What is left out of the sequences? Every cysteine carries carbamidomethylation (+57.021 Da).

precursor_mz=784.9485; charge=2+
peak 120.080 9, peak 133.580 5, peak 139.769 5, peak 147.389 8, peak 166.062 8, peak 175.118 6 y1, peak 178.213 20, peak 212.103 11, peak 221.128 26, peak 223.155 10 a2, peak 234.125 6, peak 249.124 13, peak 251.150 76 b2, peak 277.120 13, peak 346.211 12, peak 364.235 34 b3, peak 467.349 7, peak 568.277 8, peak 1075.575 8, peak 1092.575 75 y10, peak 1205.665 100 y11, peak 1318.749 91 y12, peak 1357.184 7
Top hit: IHILGSYQNIALAR
Chance of being right: 90%
Competing matches: nothing close
Modified residues: none | Chemical formula: C71H117N21O19 | Theoretical neutral mass: 1567.8835 Da | Mass error: -0.6 ppm | Bonds covered: 4 of 13 | Observed mass: 1567.882 Da | Residues whose order the peaks leave open: I1-H2, G5-A13

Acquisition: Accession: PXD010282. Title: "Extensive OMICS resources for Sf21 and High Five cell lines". Species in the dataset: Spodoptera frugiperda and Trichoplusia ni. Conditions of this sample: strain: High Five; material: cells; extract: tryptic peptides, high pH reversed-phase prefractionated; method: MaxQuant Andromeda peak list, HCD FTMS. Digestion enzyme: trypsin. Peaks come from MaxQuant's processed lists, in which most multiply charged fragments are given as 1+.